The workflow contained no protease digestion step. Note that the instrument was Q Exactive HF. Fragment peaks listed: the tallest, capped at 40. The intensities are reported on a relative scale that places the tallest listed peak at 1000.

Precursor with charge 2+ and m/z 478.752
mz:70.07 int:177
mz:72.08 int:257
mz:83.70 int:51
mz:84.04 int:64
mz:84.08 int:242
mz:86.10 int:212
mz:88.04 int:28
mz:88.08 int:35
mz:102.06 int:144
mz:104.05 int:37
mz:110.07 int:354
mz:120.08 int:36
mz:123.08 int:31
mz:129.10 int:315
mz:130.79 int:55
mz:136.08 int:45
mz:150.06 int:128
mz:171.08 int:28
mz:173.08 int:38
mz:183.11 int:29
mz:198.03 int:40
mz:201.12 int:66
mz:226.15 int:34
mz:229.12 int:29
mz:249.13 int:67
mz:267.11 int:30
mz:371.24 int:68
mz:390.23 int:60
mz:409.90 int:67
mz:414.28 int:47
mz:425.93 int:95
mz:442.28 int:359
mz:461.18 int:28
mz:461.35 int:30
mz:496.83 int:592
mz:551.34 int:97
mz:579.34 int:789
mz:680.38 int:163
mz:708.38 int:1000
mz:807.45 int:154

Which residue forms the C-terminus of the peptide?
M = methionine.

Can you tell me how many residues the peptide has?
Residue count: 8.

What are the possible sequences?
RTAIHEVM - 0.95

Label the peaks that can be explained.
[(150.06, "y1"), (249.13, "y2"), (442.28, "b4"), (579.34, "b5"), (708.38, "b6"), (807.45, "b7"), (414.28, "a4"), (551.34, "a5"), (680.38, "a6"), (201.12, "EV-CO internal"), (229.12, "EV internal"), (267.11, "HE internal"), (72.08, "immonium V"), (84.04, "immonium E-H2O"), (86.10, "immonium L/I"), (102.06, "immonium E"), (104.05, "immonium M"), (110.07, "immonium H")]

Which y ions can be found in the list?
y1 and y2.

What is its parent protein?
DNA replication licensing factor MCM3 (MCM3, P25205), residues 419 to 426; it is shared, with other genes numbering 1.

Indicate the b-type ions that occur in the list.
b4, b5, b6 and b7.